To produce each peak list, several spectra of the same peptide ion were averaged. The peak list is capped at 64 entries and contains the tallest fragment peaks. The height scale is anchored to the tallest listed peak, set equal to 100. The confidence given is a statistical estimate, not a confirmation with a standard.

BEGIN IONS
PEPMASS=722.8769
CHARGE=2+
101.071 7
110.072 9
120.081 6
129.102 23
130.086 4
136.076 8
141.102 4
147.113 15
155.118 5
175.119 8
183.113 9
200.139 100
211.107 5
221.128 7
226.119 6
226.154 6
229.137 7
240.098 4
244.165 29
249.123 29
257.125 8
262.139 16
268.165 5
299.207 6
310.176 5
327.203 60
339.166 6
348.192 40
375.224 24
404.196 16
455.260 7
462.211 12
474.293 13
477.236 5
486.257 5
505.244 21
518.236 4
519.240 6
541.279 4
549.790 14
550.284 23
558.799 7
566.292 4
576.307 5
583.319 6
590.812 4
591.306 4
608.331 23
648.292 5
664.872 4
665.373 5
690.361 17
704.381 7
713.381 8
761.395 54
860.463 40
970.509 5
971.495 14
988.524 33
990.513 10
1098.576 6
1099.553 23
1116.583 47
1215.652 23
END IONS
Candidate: NLVQQVAK[Carboxymethyl]TC[Carboxymethyl]PK
Confidence: very likely
Alternatives: none found
Modified residues: carboxymethylation on K8 and carboxymethylation on C10; Theoretical neutral mass: 1443.7392 Da; Source protein: Malate dehydrogenase (mdh, P61889); Protein's organism: Escherichia coli; Order not fixed by the main ion series: N1-V3, V6-C10
Annotation:
  101.07 imm. Q
  129.10 y1-H2O
  130.09 y1-NH3
  147.11 y1
  200.14 a2
  211.11 b2-NH3
  226.15 y2-H2O
  244.17 y2
  299.21 a3
  310.18 b3-NH3
  327.20 b3
  455.26 b4
  566.29 b5-NH3
  583.32 b5

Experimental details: The sample was obtained from Escherichia coli. For these spectra the fragmentation method was HCD.